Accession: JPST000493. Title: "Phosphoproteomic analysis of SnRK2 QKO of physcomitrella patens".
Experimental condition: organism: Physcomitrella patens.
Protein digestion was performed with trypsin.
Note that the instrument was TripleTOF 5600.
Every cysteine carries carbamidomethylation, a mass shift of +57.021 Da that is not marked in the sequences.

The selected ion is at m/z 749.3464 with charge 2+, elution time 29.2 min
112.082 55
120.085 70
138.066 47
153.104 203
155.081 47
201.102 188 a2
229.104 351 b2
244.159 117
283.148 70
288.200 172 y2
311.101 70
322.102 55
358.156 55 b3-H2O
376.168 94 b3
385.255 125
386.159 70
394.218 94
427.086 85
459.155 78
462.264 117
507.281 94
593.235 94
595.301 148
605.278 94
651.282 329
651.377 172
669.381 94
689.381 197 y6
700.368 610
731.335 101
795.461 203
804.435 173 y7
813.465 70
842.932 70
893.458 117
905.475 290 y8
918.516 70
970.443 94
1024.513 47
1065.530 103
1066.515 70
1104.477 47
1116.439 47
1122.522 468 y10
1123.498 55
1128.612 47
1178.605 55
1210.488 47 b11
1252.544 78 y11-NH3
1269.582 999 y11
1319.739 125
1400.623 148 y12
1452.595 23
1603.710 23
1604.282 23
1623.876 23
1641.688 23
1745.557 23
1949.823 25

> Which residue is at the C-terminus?
Arginine [R].

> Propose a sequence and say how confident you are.
- PMFGCTDSSQVLR - 99%

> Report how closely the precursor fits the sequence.
Since the calculated m/z is 749.3449, the error works out to +2.0 ppm.